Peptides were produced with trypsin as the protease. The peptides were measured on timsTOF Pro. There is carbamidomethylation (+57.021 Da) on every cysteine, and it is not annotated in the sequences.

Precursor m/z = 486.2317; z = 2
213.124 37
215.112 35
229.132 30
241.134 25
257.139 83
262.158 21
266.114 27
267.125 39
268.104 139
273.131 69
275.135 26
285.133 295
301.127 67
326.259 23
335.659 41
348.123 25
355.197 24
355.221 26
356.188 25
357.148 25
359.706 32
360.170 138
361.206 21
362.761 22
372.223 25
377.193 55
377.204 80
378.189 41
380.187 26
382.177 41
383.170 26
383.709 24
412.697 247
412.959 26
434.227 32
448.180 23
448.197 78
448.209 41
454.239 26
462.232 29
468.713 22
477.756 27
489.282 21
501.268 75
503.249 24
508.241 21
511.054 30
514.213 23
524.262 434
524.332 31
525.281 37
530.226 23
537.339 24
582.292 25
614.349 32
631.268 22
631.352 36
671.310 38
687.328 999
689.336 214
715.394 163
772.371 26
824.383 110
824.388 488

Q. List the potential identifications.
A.
1) FHYFAMR (confidence 98%)

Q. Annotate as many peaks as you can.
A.
257.139 → a2
267.125 → b2-H2O
273.131 → int HY-CO
285.133 → b2
301.127 → int HY
335.659 → y5-NH3 2+
360.170 → y3-NH3
377.193 → y3
382.177 → int YFA
412.697 → y6 2+
448.197 → b3
524.262 → y4
687.328 → y5
824.388 → y6
Further peaks fit a co-eluting peptide: AWTLEQPK (2+, m/z 486.76): y3 372.223, y4 501.268, y5 614.349, y6 715.394